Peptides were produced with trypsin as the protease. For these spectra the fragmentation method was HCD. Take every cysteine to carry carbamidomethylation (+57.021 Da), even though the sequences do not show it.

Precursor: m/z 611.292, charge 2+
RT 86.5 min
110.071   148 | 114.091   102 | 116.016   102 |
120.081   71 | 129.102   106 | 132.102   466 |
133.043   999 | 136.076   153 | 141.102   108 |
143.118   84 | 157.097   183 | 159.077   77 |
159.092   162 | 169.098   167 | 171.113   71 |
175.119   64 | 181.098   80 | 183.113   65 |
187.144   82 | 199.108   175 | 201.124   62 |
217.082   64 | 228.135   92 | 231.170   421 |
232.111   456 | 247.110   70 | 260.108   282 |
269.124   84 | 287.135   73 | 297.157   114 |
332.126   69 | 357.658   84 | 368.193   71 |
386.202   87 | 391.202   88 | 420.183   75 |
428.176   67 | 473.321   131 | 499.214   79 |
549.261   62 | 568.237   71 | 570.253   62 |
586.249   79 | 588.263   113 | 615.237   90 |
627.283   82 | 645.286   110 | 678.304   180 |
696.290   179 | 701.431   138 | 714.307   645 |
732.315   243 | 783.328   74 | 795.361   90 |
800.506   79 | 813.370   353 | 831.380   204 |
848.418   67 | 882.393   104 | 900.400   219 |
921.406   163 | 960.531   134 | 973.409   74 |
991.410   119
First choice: VGASASDGSVCVL [0.99]
Modifications: only the fixed ones; Chemical formula: C49H84N14O20S; Theoretical neutral mass: 1220.5707 Da; Specificity: one end was not made by the enzyme; Residues whose order the peaks leave open: V1-G2, S4-A5, S6-D7
Fragment matches:
114.091	y1-H2O
129.102	a2
132.102	y1
133.043	immonium C(cam)
157.097	b2
228.135	b3
231.170	y2
287.135	int(GASA)
297.157	b4-H2O
368.193	b5-H2O
386.202	b5
391.202	y3
570.253	b7-H2O
588.263	b7
627.283	b8-H2O
645.286	b8
714.307	b9-H2O
732.315	b9
813.370	b10-H2O
831.380	b10
973.409	b11-H2O
991.410	b11